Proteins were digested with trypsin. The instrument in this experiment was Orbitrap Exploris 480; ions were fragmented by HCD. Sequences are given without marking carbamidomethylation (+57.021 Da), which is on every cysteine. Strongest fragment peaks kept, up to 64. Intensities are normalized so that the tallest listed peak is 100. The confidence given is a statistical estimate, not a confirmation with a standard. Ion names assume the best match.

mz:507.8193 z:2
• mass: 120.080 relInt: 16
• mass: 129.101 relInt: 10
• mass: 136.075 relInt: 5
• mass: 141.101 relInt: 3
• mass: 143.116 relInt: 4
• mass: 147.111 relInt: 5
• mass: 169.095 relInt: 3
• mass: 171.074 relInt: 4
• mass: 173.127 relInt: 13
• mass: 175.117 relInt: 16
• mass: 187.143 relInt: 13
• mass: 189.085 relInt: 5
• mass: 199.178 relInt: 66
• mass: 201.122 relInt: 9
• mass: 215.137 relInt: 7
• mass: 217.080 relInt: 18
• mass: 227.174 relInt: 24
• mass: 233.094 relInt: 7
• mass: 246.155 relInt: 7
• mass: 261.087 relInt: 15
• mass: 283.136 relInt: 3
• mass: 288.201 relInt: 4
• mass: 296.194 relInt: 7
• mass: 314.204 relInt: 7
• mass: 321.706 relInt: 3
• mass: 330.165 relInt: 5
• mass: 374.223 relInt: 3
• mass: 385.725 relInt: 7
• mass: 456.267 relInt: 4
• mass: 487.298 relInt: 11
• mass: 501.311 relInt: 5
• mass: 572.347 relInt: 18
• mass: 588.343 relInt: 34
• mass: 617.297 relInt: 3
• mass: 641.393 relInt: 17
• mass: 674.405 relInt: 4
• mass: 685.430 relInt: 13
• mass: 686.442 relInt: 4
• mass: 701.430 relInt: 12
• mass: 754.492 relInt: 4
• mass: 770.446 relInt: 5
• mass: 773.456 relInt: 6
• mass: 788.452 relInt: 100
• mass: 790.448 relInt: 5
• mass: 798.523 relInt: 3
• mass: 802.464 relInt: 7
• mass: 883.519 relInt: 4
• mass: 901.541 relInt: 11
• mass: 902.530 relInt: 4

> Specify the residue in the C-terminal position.
R, that is, arginine.

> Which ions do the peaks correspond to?
internal-LS-CO = 173.127 | y1 = 175.117 | internal-LT-CO = 187.143 | a2 = 199.178 | internal-LS = 201.122 | internal-LT = 215.137 | b2 = 227.174 | y2 = 246.155 | b3-H2O = 296.194 | b3 = 314.204 | y7-H2O^2+ = 385.725 | y4 = 487.298 | y5 = 588.343 | y6 = 701.430 | y7-H2O = 770.446 | y7 = 788.452 | y8-H2O = 883.519 | y8 = 901.541

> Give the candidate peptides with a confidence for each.
LLSLTLQAR, near certain